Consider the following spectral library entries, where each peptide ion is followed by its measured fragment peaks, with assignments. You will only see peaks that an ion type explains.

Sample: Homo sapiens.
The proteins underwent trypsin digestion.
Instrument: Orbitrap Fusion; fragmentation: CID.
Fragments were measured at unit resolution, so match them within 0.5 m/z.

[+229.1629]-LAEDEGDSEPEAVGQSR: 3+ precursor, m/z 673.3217
422.50; 100 <y8²⁺>,
447.28; 43 <y4>,
448.24; 10 <y4 M+1>,
514.67; 6 <b8-H2O²⁺>,
523.80; 8 <b8²⁺>,
543.40; 8 <b3>,
588.64; 13 <b9²⁺>,
617.27; 17 <y6>,
618.35; 7 <y6 M+1>,
658.28; 10 <b4>,
701.54; 18 <b11²⁺>,
737.09; 38 <b12²⁺>,
786.75; 77 <b13²⁺>,
814.87; 10 <b14²⁺>,
843.20; 57 <y8>,
922.59; 14 <b16²⁺>,
931.37; 24 <a7>,
959.21; 17 <b7>,
960.24; 9 <b7 M+1>
Certainty: 99%